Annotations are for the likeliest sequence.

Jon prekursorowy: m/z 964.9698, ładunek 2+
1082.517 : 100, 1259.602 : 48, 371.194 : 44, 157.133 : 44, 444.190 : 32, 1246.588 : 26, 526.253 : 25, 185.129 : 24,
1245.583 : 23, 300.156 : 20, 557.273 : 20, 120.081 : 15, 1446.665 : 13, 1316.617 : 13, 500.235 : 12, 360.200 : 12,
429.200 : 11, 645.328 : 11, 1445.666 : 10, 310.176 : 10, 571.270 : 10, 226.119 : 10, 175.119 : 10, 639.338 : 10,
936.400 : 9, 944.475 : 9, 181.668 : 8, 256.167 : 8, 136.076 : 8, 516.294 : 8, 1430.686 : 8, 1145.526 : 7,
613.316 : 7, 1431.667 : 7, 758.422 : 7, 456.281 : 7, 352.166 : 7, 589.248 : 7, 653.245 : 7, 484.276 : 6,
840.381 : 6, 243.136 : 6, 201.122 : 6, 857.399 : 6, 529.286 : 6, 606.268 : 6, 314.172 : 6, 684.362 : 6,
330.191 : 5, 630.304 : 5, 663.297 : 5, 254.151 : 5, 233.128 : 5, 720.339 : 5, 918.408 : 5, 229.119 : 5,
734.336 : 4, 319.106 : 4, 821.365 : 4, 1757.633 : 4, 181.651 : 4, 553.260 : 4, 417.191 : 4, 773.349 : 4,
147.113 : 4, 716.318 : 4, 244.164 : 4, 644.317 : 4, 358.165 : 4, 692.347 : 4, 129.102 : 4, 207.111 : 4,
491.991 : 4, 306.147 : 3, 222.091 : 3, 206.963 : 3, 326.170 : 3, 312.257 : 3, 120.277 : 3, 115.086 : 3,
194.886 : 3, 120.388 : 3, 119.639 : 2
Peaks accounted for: 129.102 y1-H2O+ | 136.076 immonium Y | 147.113 y1+ | 157.133 a2+ | 185.129 b2+ | 201.122 int IS | 226.119 int PQ | 229.119 int DI | 243.136 int IE | 256.167 b3+ | 300.156 int IAD | 310.176 y2+ | 314.172 int IEA | 371.194 b4+ | 429.200 int ADIE | 444.190 int PQW[Dioxidation] | 456.281 a5+ | 484.276 b5+ | 526.253 y4+ | 557.273 int PQW[Dioxidation]I | 613.316 b6+ | 639.338 y5+ | 684.362 b7+ | 773.349 int PQW[Dioxidation]ISE | 840.381 y6-NH3+ | 857.399 y6+ | 944.475 b9+ | 1082.517 y8+ | 1245.583 y9+ | 1246.588 y9+ iso1 | 1316.617 y10+ | 1445.666 y11+ | 1446.665 y11+ iso1
Best match: AIADIEAYPQW[Dioxidation]ISEYK
Estimated probability: 90%
Modified residues: dioxidation on W11 | Molecular formula: C89H129N19O29 | Calculated mass: 1927.9204 Da | Matched intensity: 62% | Bonds covered: 13 of 15 | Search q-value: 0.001 | Protein match: Conserved protein TB16.3 (TB16.3, O53519) | Location: 21-36 | Protein's organism: Mycobacterium tuberculosis | Precursor neutral mass: 1927.925 Da

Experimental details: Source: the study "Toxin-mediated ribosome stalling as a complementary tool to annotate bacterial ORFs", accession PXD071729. Sample species: Mycobacterium tuberculosis H37Rv. The peptides come from proteins digested with trypsin. Spectrometer: Orbitrap Eclipse.